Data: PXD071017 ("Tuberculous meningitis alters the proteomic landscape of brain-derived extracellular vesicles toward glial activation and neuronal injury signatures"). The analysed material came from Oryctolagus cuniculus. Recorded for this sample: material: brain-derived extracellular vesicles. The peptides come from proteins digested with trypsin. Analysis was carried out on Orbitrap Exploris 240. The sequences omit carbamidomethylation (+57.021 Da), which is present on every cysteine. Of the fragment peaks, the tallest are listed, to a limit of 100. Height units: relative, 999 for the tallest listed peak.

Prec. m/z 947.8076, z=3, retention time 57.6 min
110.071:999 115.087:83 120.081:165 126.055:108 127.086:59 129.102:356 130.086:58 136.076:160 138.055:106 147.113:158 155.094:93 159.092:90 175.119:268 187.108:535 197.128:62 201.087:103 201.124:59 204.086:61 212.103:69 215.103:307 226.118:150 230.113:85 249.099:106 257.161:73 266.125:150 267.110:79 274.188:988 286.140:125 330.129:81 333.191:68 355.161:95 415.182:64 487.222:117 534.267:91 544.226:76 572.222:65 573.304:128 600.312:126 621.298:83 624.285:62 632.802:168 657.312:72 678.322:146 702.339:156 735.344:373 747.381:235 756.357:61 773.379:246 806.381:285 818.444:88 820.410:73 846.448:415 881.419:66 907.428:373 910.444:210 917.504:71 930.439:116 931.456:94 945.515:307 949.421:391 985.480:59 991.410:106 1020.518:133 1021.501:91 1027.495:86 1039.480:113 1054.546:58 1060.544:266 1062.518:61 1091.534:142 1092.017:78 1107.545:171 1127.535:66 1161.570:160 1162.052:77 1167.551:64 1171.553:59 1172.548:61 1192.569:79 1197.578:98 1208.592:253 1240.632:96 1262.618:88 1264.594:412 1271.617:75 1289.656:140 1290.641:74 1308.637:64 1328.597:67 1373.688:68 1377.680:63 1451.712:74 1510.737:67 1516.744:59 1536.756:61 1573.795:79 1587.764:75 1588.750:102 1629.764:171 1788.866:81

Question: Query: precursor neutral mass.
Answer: The m/z less the proton mass (1.00728), all multiplied by 3, is 2840.401 Da.

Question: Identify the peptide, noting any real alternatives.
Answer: SRQDLFVVDTQTGSVTSLTAGGSGGSWK
Certainty: confident, 99%
Close rivals: none

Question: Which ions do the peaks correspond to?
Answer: 120.081 [imm(F)], 129.102 [y1-18], 130.086 [y1-17], 147.113 [y1], 159.092 [imm(W)], 212.103 [int. TAG-18], 230.113 [int. TAG], 333.191 [y2], 487.222 [b4], 534.267 [y5], 600.312 [b5], 621.298 [y6], 678.322 [y7], 735.344 [y8], 747.381 [b6], 806.381 [y9], 846.448 [b7], 907.428 [y10], 945.515 [b8], 1020.518 [y11], 1060.544 [b9], 1107.545 [y12], 1208.592 [y13], 1289.656 [b11], 1290.641 [y14-17], 1377.680 [y27(2+)], 1451.712 [y16], 1516.744 [b14-18]

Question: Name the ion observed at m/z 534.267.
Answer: Peak m/z 534.267 -> y5: the last 5 residues (GGSWK), charge 1+.

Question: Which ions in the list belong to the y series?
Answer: y1, y2, y5, y6, y7, y8, y9, y10, y11, y12, y13, y16 and y27.